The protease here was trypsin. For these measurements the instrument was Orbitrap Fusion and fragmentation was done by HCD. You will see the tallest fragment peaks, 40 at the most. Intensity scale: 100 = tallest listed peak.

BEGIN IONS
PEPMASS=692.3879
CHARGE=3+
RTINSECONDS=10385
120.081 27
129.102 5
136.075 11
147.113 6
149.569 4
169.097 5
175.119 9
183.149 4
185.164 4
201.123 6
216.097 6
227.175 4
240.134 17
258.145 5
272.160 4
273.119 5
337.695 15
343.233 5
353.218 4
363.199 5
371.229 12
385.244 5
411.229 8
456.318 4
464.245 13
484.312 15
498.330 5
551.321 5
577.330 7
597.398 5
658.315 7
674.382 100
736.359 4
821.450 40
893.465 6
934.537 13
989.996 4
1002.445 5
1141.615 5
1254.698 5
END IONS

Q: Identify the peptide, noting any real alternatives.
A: VSAIILGGGTGSQLFPLTSTR, very high

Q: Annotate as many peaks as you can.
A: 120.081 (Imm-F), 169.097 (b2-H2O), 175.119 (y1), 216.097 (int SQ), 227.175 (int II), 240.134 (b3-H2O), 258.145 (b3), 272.160 (int SAI), 273.119 (int GSQ), 337.695 (y6++), 343.233 (a4), 353.218 (b4-H2O), 363.199 (y3), 371.229 (b4), 385.244 (int SAII), 411.229 (y7++), 456.318 (a5), 464.245 (y4), 484.312 (b5), 577.330 (y5), 597.398 (b6), 674.382 (y6), 821.450 (y7), 934.537 (y8), 1141.615 (b13), 1254.698 (b14)

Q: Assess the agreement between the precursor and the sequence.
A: Using the theoretical m/z of 692.3880, one obtains an error of -0.2 ppm.

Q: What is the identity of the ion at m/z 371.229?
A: m/z 371.229 is labelled b4, which refers to the first 4 residues (VSAI), charge 1+.

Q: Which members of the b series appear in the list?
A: b3, b4, b5, b6, b13 and b14.